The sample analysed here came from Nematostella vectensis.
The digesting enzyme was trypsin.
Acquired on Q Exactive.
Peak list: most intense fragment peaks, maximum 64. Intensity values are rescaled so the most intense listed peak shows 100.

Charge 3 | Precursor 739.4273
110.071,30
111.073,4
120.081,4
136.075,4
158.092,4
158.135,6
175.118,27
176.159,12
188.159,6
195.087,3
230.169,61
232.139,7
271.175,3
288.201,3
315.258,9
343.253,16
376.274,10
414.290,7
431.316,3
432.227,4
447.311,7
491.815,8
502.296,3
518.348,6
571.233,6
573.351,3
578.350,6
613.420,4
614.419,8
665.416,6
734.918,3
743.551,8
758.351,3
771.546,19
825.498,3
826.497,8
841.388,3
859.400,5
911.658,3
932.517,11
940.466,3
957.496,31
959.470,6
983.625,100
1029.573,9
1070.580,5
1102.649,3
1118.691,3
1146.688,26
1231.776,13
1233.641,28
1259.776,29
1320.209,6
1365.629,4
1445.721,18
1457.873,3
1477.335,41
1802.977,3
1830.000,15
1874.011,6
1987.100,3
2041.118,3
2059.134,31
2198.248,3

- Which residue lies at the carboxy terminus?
  Arginine (R)

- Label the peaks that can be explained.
  y1 +R 175.118, y2 +L 288.201, y4 +DV 502.296, y8 957.496, y9 +L 1070.580, y10 +Y 1233.641, y12 +PD 1445.721, y13 +K[TMT6plex] 1802.977, y14 +A 1874.011, b1 +[TMT6plex]-L 343.253, b2 +A 414.290, b3 +K[TMT6plex] 771.546, b5 +PD 983.625, b6 +Y 1146.688, b7 +L 1259.776, b9 +PT 1457.873, b12 +EQD 1830.000, y1-NH3 158.092, y2-NH3 271.175, y8-NH3 940.466, a1 315.258, a3 743.551, a6 1118.691, a7 1231.776, internal-PTEQD 571.233, imm Y 136.075, whole tag 230.169

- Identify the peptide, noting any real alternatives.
  [TMT6plex]-LAK[TMT6plex]PDYLPTEQDVLR [99%]

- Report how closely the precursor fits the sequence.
  theoretical_mz=739.4279; error=-0.8 ppm.

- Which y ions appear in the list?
  y1, y2, y4, y8, y9, y10, y12, y13 and y14.

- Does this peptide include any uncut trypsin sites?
  There are none.

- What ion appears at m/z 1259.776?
  m/z 1259.776 is labelled b7, which refers to the first 7 residues (LAKPDYL), charge 1+.